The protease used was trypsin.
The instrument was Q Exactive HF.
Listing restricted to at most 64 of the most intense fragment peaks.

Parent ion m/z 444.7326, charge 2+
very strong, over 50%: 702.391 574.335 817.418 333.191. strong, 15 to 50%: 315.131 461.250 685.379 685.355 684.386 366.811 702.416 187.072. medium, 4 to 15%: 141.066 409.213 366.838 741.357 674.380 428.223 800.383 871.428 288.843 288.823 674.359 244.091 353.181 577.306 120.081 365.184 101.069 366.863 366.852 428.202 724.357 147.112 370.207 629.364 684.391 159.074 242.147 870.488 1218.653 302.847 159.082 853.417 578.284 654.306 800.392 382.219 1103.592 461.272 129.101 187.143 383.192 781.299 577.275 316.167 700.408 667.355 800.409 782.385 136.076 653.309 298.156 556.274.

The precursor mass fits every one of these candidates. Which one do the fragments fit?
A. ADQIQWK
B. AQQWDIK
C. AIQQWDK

ADQIQWK, labeled A. Matched b and y fragment ions: 10 for A, 3 for B and 3 for C.

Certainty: 99%
Assigned peaks: 147.112 y1, 333.191 y2, 461.250 y3, 574.335 y4, 702.391 y5, 817.418 y6, 409.213 y6(2+), 187.072 b2, 315.131 b3, 556.274 b5, 129.101 y1-18, 316.167 y2-17, 800.392 y6-17, 159.074 a2, 244.091 int DQ, 370.207 int QIQ